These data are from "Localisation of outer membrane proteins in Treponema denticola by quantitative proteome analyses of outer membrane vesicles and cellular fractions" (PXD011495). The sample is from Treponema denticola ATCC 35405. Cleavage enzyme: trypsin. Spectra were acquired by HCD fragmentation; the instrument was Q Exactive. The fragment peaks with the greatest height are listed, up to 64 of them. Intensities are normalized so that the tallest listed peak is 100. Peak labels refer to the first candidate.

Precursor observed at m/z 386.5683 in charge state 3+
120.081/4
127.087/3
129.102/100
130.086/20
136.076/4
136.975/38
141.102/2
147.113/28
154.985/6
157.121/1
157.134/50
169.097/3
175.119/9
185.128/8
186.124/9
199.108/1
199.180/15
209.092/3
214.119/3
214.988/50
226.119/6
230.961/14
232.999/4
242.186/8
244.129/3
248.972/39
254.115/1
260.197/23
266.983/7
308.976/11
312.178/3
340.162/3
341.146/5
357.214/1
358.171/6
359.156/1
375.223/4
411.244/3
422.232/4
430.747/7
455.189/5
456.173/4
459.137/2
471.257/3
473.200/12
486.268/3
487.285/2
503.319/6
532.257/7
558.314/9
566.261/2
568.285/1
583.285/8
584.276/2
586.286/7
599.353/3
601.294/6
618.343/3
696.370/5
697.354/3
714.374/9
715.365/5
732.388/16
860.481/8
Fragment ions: y1 at 147.113, y2 at 260.197, y3 at 375.223, y4 at 503.319, y5 at 618.343, y6 at 732.388, y7 at 860.481, y7(2+) at 430.747, y8(2+) at 487.285, b2 at 185.128, y1-18 at 129.102, y1-17 at 130.086, y2-18 at 242.186, y3-18 at 357.214, y6-18 at 714.374, y6-17 at 715.365, y7-17(2+) at 422.232, a2 at 157.134, internal KND at 358.171, internal DKD at 359.156, internal IKND at 471.257, internal NDKD at 473.200, internal KNDK at 486.268
ID: ALIKNDKDLK
Estimated confidence: confident
Mods: none
Monoisotopic mass: 1156.6816 Da
Mass error: +1.3 ppm
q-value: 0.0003
Species: Treponema denticola
Order taken from the database: A1-L2